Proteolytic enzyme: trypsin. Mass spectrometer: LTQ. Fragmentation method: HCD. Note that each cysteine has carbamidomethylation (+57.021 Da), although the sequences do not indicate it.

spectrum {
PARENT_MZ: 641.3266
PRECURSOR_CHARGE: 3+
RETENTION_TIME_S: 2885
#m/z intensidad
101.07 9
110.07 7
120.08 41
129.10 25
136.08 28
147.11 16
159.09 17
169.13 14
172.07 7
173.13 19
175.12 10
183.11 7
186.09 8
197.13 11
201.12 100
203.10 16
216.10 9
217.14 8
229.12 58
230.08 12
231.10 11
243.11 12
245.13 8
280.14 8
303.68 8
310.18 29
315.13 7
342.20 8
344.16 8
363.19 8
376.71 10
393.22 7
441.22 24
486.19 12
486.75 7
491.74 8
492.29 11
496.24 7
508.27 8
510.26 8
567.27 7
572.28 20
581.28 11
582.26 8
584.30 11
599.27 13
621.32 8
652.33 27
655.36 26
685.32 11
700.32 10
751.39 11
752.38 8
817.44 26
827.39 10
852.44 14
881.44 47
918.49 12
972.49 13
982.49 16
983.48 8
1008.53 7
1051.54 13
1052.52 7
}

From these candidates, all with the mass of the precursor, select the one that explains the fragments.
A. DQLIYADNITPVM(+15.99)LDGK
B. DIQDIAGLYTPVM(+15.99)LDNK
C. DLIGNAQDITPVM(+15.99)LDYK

Option: C; peptide: DLIGNAQDITPVM(+15.99)LDYK.

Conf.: 99%
Fragment assignments:
101.07,Imm-Q
129.10,y1-H2O
136.08,Imm-Y
147.11,y1
201.12,a2
229.12,b2
243.11,GNA internal
310.18,y2
315.13,AQD internal
342.20,b3
344.16,PVM(+15.99) internal
441.22,y7(2+)
491.74,y8(2+)
496.24,b5-NH3
567.27,b6-NH3
572.28,PVM(+15.99)LD internal
584.30,b6
621.32,y5-CH4SO
685.32,y5
817.44,y7-CH4SO
827.39,b8
881.44,y7
918.49,y8-CH4SO
982.49,y8
Another precursor seems to contribute: AAHIVYPYGVTVAAFTDK (3+), giving b3 280.14, y3 363.19, b5 492.29, y6 652.33, b6 655.36, y7 751.39, b9 972.49, y10 1008.53